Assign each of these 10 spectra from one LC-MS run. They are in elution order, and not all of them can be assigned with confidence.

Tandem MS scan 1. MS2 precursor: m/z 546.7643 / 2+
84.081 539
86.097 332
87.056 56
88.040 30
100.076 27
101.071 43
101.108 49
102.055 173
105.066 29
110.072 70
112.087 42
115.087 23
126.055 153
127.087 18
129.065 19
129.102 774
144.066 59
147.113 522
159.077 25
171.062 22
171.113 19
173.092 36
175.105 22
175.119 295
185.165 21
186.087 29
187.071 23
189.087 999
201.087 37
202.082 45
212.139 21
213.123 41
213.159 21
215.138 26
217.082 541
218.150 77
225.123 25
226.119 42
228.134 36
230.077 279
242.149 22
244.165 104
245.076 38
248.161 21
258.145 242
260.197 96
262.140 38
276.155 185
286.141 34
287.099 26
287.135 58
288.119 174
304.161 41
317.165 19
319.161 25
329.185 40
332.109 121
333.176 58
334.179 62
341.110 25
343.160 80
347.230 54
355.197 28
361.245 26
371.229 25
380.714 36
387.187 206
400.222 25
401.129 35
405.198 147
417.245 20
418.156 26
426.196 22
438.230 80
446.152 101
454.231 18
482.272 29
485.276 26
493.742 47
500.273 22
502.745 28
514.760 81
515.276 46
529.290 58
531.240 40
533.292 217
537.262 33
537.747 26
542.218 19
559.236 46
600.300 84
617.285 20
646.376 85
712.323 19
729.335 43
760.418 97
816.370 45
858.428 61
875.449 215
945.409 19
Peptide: SEDNIKEEK as its M+1 isotope [firm]
Calculated monoisotopic mass: 1090.5142 Da | Matched intensity: 71% | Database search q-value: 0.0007
Fragment matches: y1 at 147.113; y2 at 276.155; y3 at 405.198; y4 at 533.292; y5 at 646.376; y6 at 760.418; y6++ at 380.714; y7 at 875.449; y7++ at 438.230; y8++ at 502.745; b2 at 217.082; b3 at 332.109; b4 at 446.152; b5 at 559.236; b7 at 816.370; b8 at 945.409; y1-H2O at 129.102; y2-H2O at 258.145; y3-H2O at 387.187; y7-NH3 at 858.428; y8-H2O++ at 493.742; a2 at 189.087; a4 at 418.156; a5 at 531.240; prec-H2O++ at 537.262; prec-NH3++ at 537.747; int. DN-CO at 202.082; int. NI at 228.134; int. DN at 230.077; int. ED at 245.076; int. DNI at 343.160; int. IKE at 371.229; int. IKEE at 500.273; immonium K-NH3 at 84.081; immonium L/I at 86.097; immonium N at 87.056; immonium D at 88.040; immonium K at 101.108; immonium E at 102.055

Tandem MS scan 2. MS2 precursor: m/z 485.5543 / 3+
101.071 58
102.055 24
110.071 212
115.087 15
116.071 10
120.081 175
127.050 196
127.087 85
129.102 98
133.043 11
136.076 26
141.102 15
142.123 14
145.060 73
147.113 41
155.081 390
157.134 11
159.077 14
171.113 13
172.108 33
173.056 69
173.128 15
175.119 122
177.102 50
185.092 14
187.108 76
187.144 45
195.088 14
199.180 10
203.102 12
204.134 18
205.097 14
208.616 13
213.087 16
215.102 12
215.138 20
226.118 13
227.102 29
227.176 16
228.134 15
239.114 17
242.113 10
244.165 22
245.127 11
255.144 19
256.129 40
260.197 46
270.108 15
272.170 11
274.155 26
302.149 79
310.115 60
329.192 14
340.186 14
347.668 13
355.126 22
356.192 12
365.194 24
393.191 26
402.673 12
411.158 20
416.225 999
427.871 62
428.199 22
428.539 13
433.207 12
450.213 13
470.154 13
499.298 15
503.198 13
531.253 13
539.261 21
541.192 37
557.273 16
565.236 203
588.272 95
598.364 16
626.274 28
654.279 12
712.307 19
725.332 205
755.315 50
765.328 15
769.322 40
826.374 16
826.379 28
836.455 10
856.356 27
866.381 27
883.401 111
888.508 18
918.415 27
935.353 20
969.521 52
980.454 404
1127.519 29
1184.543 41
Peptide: GDPGFPGTHGDPGSR as its M+1 isotope [firm]
Calculated monoisotopic mass: 1452.6382 Da | Matched intensity: 70% | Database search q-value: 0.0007
Fragment matches: y1 at 175.119; y4 at 416.225; y4++ at 208.616; y5 at 531.253; y6 at 588.272; y7 at 725.332; y8 at 826.379; y9 at 883.401; y10 at 980.454; y11 at 1127.519; y12 at 1184.543; y13+++ at 427.871; b2 at 173.056; b3 at 270.108; b9 at 866.381; y2-NH3 at 245.127; y3-NH3 at 302.149; a2 at 145.060; a3 at 242.113; int. PG-CO at 127.087; int. PG at 155.081; int. GT at 159.077; int. GF-CO at 177.102; int. DP-CO at 185.092; int. HG at 195.088; int. GF at 205.097; int. DP at 213.087; int. TH at 239.114; int. PGT at 256.129; int. HGD at 310.115; int. PGTH at 393.191; int. PGTHG at 450.213; int. PGFPGT at 557.273; int. PGTHGD at 565.236; immonium H at 110.071; immonium F at 120.081

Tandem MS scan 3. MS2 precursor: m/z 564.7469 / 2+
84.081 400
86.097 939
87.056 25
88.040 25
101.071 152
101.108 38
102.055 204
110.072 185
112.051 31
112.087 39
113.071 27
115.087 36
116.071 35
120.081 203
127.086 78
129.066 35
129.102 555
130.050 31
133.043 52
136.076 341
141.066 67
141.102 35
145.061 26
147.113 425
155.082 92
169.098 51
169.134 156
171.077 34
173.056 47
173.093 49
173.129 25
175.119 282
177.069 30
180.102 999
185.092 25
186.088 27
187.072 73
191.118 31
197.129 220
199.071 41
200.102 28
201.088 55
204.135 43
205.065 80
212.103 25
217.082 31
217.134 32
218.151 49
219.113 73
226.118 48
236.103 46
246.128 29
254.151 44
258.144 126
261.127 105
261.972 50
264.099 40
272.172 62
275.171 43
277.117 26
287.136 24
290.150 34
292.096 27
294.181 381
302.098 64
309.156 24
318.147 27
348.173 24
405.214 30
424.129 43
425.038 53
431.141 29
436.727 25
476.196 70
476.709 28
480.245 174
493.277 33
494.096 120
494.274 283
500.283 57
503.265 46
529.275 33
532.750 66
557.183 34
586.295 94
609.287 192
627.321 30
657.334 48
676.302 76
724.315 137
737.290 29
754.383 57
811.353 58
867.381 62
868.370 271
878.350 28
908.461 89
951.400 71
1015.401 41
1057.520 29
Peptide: LM(+15.99)GSN(+0.98)EGEFK [firm]
Calculated monoisotopic mass: 1127.4805 Da | Error: -1.1 ppm | Matched intensity: 46% | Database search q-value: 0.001
Fragment matches: y1 at 147.113; y2 at 294.181; y4 at 480.245; y5 at 609.287; y6 at 724.315; y7 at 811.353; y8 at 868.370; y9 at 1015.401; b2 at 261.127; b3 at 318.147; y1-H2O at 129.102; y3-H2O at 405.214; y9-CH4SO at 951.400; b2-CH4SO at 197.129; b3-CH4SO at 254.151; a3 at 290.150; prec-CH4SO++ at 532.750; int. M(+15.99)GS at 292.096; int. N(+0.98)EG at 302.098; int. N(+0.98)EGE at 431.141; immonium K-NH3 at 84.081; immonium L/I at 86.097; immonium K at 101.108; immonium E at 102.055; immonium F at 120.081

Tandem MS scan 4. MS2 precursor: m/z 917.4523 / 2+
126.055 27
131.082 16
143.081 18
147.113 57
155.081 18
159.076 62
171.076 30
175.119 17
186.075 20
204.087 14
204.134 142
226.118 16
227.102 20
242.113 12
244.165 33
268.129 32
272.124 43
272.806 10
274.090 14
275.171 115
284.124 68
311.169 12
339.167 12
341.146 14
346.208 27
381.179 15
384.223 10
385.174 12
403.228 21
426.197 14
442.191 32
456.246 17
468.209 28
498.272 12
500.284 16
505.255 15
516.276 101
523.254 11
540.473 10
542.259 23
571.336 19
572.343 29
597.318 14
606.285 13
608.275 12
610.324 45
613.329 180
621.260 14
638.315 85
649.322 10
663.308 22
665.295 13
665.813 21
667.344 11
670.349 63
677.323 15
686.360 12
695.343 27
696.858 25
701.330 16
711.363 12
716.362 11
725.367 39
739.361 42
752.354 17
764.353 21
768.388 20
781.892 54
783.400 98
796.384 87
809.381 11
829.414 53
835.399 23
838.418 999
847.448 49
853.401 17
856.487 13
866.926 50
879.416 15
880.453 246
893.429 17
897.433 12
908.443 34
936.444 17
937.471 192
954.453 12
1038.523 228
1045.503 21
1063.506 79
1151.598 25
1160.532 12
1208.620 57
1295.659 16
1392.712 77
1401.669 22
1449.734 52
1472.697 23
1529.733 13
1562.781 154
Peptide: TGP(+15.99)P(+15.99)GPSGITGPP(+15.99)GPP(+15.99)GAAGK [fair]
Fragment matches: y1 at 147.113; y2 at 204.134; y3 at 275.171; y4 at 346.208; y5 at 403.228; y6 at 516.276; y7 at 613.329; y8 at 670.349; y9 at 783.400; y10 at 880.453; y11 at 937.471; y12 at 1038.523; y13 at 1151.598; y14 at 1208.620; y15 at 1295.659; y16 at 1392.712; y16++ at 696.858; y17 at 1449.734; y17++ at 725.367; y18 at 1562.781; y18++ at 781.892; y19++ at 838.418; y20++ at 866.926; b2 at 159.076; b3 at 272.124; b4 at 385.174; b5 at 442.191; b9 at 796.384; b10 at 897.433; b11 at 954.453; y17-H2O++ at 716.362; y19-H2O++ at 829.414; b7-H2O at 608.275; b8-H2O at 665.295; b10-H2O at 879.416; b11-H2O at 936.444; a2 at 131.082; a9 at 768.388; prec-H2O++ at 908.443; int. AA at 143.081; int. GP at 155.081; int. GP(+15.99) at 171.076; int. P(+15.99)P(+15.99) at 227.102; int. GPS at 242.113; int. P(+15.99)GP at 268.129; int. GP(+15.99)P(+15.99) at 284.124; int. PP(+15.99)GA at 339.167; int. GP(+15.99)P(+15.99)G at 341.146; int. P(+15.99)P(+15.99)GP at 381.179; int. PSGIT at 456.246; int. P(+15.99)P(+15.99)GPS at 468.209

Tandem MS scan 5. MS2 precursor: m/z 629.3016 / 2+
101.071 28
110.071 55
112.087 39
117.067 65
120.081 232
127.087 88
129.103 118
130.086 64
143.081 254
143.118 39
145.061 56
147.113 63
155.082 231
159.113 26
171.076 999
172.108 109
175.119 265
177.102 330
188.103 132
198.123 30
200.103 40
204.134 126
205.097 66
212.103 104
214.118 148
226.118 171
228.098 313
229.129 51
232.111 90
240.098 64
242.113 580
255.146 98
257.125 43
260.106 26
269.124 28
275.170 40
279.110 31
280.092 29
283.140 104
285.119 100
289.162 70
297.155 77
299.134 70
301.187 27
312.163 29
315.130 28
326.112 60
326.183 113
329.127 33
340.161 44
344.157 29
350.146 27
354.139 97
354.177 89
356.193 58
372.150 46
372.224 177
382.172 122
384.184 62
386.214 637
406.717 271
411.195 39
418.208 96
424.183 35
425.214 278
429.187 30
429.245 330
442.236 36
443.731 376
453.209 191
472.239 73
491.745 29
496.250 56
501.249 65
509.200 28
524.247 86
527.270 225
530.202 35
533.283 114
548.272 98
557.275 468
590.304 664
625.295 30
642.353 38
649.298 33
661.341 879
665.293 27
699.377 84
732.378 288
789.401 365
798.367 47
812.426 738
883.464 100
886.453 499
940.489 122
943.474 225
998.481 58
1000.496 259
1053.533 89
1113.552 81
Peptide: GSP(+15.99)GGPGAAGFPGGR [fair]
Fragment matches: y1 at 175.119; y3 at 289.162; y4 at 386.214; y5 at 533.283; y6 at 590.304; y7 at 661.341; y8 at 732.378; y9 at 789.401; y10 at 886.453; y10++ at 443.731; y11 at 943.474; y11++ at 472.239; y12 at 1000.496; y13 at 1113.552; y13++ at 557.275; b2 at 145.061; b4 at 315.130; b5 at 372.150; b3-H2O at 240.098; b5-H2O at 354.139; a2 at 117.067; a5 at 344.157; int. GAA at 200.103; int. GGP at 212.103; int. PGA at 226.118; int. P(+15.99)GG at 228.098; int. GAAG at 257.125; int. GGPG at 269.124; int. GPGA at 283.140; int. PGAA at 297.155; int. PGAAG at 354.177; int. P(+15.99)GGPG at 382.172; int. P(+15.99)GGPGA at 453.209; int. PGAAGF at 501.249; immonium R-NH3 at 112.087; immonium F at 120.081

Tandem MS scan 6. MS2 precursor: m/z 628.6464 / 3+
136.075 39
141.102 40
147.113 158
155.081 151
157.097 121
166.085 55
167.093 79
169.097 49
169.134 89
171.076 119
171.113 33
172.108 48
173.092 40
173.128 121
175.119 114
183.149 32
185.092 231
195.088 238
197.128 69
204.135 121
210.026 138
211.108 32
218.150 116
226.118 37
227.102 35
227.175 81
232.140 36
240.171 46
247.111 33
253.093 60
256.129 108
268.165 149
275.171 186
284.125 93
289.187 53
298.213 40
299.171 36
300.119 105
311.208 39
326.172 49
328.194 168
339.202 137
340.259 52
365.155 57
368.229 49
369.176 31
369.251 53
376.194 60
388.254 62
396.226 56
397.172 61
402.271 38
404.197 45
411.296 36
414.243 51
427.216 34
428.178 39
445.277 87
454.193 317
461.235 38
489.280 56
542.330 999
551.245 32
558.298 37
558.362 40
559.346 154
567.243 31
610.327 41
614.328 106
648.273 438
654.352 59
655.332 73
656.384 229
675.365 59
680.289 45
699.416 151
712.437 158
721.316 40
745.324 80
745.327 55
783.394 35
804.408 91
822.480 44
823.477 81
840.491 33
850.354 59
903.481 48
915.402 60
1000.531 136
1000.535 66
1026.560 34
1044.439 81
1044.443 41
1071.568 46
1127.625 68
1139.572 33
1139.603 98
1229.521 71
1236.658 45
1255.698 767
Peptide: GHP(+15.99)GP(+15.99)P(+15.99)GPP(+15.99)GEQGLPGLAGK [fair]
Fragment matches: y1 at 147.113; y2 at 204.135; y3 at 275.171; y4 at 388.254; y5 at 445.277; y6 at 542.330; y8 at 712.437; y9 at 840.491; y11 at 1026.560; y12 at 1139.603; y13 at 1236.658; b2 at 195.088; b4 at 365.155; b7 at 648.273; b8 at 745.327; b10 at 915.402; b11 at 1044.439; b13 at 1229.521; a2 at 167.093; int. GLP at 268.165; int. P(+15.99)GP(+15.99) at 284.125; int. QGL at 299.171; int. P(+15.99)GE at 300.119; int. PGLA at 339.202; int. QGLP at 396.226; int. P(+15.99)GP(+15.99)P(+15.99) at 397.172; int. P(+15.99)GEQ at 428.178; int. P(+15.99)GP(+15.99)P(+15.99)G at 454.193; int. P(+15.99)GP(+15.99)P(+15.99)GP at 551.245; int. P(+15.99)GPP(+15.99)GE at 567.243

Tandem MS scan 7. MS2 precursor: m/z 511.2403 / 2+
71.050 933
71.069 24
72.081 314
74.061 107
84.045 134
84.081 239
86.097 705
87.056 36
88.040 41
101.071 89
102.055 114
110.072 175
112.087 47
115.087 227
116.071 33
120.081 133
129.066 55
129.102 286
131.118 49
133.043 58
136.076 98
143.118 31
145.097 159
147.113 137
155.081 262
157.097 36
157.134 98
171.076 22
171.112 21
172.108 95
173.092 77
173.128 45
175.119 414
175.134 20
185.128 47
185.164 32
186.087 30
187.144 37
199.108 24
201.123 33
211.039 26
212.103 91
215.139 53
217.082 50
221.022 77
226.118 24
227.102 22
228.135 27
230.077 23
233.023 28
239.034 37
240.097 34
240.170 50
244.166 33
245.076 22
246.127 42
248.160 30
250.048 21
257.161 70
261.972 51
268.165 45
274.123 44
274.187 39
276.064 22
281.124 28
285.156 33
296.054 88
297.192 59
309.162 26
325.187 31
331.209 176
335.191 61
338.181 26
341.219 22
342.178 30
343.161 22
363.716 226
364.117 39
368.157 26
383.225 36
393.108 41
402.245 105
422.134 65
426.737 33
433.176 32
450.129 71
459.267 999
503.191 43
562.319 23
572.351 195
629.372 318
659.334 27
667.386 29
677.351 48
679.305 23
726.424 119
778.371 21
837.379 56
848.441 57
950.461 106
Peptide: C(+47.98)SGPGLGAGVR [good]
Calculated monoisotopic mass: 1020.4658 Da | Error: +0.2 ppm | Matched intensity: 53% | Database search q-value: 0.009
Fragment matches: y1 at 175.119; y2 at 274.187; y3 at 331.209; y4 at 402.245; y5 at 459.267; y6 at 572.351; y7 at 629.372; y8 at 726.424; y8++ at 363.716; b2 at 239.034; b3 at 296.054; b4 at 393.108; b5 at 450.129; y2-NH3 at 257.161; y10-H2O++ at 426.737; b2-H2O at 221.022; a2 at 211.039; a5 at 422.134; int. GA-CO at 101.071; int. GA at 129.066; int. GV-CO at 129.102; int. GL-CO at 143.118; int. GP at 155.081; int. GV at 157.097; int. GL at 171.112; int. GAG at 186.087; int. GPG at 212.103; int. GLG at 228.135; int. PGL at 268.165; int. GAGV at 285.156; int. GPGL at 325.187; immonium V at 72.081; immonium L/I at 86.097; immonium R-NH3 at 112.087

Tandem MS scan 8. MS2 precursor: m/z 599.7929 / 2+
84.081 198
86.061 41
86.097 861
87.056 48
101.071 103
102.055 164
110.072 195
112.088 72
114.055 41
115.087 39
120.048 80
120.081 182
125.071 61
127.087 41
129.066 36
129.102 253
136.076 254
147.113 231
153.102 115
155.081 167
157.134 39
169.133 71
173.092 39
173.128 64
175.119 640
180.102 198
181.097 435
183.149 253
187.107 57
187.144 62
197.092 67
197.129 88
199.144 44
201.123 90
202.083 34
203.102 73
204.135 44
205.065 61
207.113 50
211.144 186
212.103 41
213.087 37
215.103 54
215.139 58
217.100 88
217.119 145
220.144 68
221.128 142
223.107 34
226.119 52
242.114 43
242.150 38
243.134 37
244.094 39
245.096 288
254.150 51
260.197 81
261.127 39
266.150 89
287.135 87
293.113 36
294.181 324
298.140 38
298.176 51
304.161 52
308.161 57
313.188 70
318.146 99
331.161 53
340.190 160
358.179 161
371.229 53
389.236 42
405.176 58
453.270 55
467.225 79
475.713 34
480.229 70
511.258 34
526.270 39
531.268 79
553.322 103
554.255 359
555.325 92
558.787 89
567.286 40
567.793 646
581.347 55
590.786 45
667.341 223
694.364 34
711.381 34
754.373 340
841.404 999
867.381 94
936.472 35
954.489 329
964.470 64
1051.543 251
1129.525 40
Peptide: M(+15.99)PLSSISYER [firm]
Calculated monoisotopic mass: 1197.5700 Da | Error: +1.1 ppm | Matched intensity: 59% | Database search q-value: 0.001
Fragment matches: y1 at 175.119; y2 at 304.161; y3 at 467.225; y4 at 554.255; y5 at 667.341; y6 at 754.373; y7 at 841.404; y8 at 954.489; y9 at 1051.543; y9++ at 526.270; b2 at 245.096; b3 at 358.179; y2-NH3 at 287.135; y8-H2O at 936.472; b2-CH4SO at 181.097; b3-CH4SO at 294.181; a1 at 120.048; a2 at 217.100; prec-CH4SO++ at 567.793; prec-H2O++ at 590.786; int. LS-CO at 173.128; int. PL-CO at 183.149; int. LS at 201.123; int. PL at 211.144; int. YE at 293.113; int. PLS at 298.176; immonium L/I at 86.097; immonium E at 102.055; immonium R-NH3 at 112.088; immonium Y at 136.076

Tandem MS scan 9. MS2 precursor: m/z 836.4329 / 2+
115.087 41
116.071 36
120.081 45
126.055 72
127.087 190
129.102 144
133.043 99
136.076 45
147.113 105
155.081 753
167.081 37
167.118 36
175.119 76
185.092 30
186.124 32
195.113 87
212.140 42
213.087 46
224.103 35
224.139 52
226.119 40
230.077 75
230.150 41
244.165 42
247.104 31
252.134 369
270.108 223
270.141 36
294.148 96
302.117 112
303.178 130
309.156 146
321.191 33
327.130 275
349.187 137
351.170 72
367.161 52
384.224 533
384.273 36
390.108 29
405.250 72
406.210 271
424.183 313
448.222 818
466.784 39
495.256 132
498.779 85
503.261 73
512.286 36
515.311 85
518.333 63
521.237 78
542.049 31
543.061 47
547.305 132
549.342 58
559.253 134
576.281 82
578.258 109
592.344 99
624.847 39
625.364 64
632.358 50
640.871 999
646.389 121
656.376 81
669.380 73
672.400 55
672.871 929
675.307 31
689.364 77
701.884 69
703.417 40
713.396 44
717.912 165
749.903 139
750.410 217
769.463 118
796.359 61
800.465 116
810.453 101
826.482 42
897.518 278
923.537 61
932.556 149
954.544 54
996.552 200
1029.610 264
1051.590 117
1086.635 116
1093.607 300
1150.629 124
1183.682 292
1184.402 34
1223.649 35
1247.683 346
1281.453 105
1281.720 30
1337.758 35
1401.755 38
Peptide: GDPGPPGPPPIIQPGM(+15.99)K as its M+1 isotope [firm]
Calculated monoisotopic mass: 1669.8498 Da | Matched intensity: 70% | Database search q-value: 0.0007
Fragment matches: y1 at 147.113; y2 at 294.148; y3 at 351.170; y4 at 448.222; y5 at 576.281; y6 at 689.364; y9 at 996.552; y9++ at 498.779; y10 at 1093.607; y10++ at 547.305; y11 at 1150.629; y12 at 1247.683; y13++ at 672.871; y14 at 1401.755; y15++ at 749.903; b3 at 270.108; b4 at 327.130; b5 at 424.183; b6 at 521.237; b7 at 578.258; b8 at 675.307; b13 at 1223.649; y1-H2O at 129.102; y2-CH4SO at 230.150; y4-CH4SO at 384.224; y5-CH4SO at 512.286; y5-NH3 at 559.253; y6-CH4SO at 625.364; y9-CH4SO at 932.556; y9-CH4SO++ at 466.784; y10-CH4SO at 1029.610; y10-CH4SO++ at 515.311; y11-CH4SO at 1086.635; y12-CH4SO at 1183.682; y13-CH4SO++ at 640.871; y14-CH4SO at 1337.758; y15-CH4SO++ at 717.912; int. PGP at 252.134; int. PGM(+15.99) at 302.117; int. GPPG at 309.156; int. PGPP at 349.187; int. DPGP at 367.161; int. PPPI at 405.250; int. PGPPG at 406.210; int. PGPPGP at 503.261; int. PPPII at 518.333; int. PPIIQ at 549.342; int. PPPIIQ at 646.389; y15++ isotope at 750.410

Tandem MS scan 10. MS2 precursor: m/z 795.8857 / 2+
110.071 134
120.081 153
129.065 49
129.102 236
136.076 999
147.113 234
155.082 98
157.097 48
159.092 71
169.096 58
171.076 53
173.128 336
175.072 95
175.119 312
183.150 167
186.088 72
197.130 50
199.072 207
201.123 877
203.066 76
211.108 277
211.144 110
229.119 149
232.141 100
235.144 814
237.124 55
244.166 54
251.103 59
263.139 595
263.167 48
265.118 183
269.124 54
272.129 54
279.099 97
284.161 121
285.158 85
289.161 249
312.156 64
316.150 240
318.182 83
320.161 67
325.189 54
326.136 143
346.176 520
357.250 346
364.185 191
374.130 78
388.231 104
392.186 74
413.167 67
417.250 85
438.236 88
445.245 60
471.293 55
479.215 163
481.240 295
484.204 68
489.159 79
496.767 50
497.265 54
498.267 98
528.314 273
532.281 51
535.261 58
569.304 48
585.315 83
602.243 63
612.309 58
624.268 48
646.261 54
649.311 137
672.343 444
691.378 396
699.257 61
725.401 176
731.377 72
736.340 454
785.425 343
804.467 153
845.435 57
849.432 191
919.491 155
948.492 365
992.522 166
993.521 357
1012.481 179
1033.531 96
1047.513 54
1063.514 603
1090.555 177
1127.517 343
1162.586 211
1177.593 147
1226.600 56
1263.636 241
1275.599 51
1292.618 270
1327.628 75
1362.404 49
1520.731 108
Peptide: VYTVDYLSNM(+15.99)VGGR as its M+1 isotope [firm]
Calculated monoisotopic mass: 1588.7555 Da | Matched intensity: 47% | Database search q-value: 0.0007
Fragment matches: y1 at 175.119; y2 at 232.141; y3 at 289.161; y4 at 388.231; y5 at 535.261; y6 at 649.311; y7 at 736.340; y8 at 849.432; y9 at 1012.481; y10 at 1127.517; y11 at 1226.600; y12 at 1327.628; b2 at 263.139; b3 at 364.185; y6-CH4SO at 585.315; y7-CH4SO at 672.343; y8-CH4SO at 785.425; y9-CH4SO at 948.492; y10-CH4SO at 1063.514; y11-CH4SO at 1162.586; y12-CH4SO at 1263.636; b3-H2O at 346.176; b4-H2O at 445.245; a2 at 235.144; int. TVD at 316.150; int. YTVD at 479.215; immonium Y at 136.076

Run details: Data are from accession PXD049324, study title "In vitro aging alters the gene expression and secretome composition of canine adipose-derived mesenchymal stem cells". Species of origin: Canis lupus familiaris. Conditions of this sample: strain: adipose-derived mesenchymal stem cells; material: secretome (conditioned culture medium); health: healthy donor; medium: serum-free DMEM low glucose, 48 h; extract: TCA/deoxycholate protein precipitation, trypsin digest. The proteins had been digested by trypsin. MS used: Q Exactive Plus.